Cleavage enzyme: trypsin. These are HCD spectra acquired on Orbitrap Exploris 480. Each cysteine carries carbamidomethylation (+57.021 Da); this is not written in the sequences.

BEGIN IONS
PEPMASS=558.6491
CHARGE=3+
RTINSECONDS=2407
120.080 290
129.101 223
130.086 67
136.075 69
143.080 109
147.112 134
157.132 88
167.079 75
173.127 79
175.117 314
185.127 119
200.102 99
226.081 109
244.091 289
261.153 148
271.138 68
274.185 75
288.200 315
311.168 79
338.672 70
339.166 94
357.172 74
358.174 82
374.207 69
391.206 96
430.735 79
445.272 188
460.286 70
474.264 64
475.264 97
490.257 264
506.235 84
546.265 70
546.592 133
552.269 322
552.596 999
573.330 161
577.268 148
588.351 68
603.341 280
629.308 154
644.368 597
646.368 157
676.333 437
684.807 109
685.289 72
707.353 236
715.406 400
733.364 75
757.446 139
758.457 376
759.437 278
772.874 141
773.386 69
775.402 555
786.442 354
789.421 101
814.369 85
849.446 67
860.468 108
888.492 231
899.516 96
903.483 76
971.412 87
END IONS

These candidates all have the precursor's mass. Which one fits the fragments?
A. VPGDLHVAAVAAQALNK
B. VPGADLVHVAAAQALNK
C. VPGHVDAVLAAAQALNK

It is C, VPGHVDAVLAAAQALNK.

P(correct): 0.99
Ion assignments:
129.101: y1-H2O
130.086: y1-NH3
147.112: y1
261.153: y2
271.138: int. AAQ
338.672: b7²⁺
391.206: b4
445.272: y4
474.264: y14³⁺
506.235: int. PGHVD
573.330: y5
577.268: int. PGHVDA
644.368: y6
676.333: b7
715.406: y7
775.402: b8
786.442: y8
888.492: b9
899.516: y9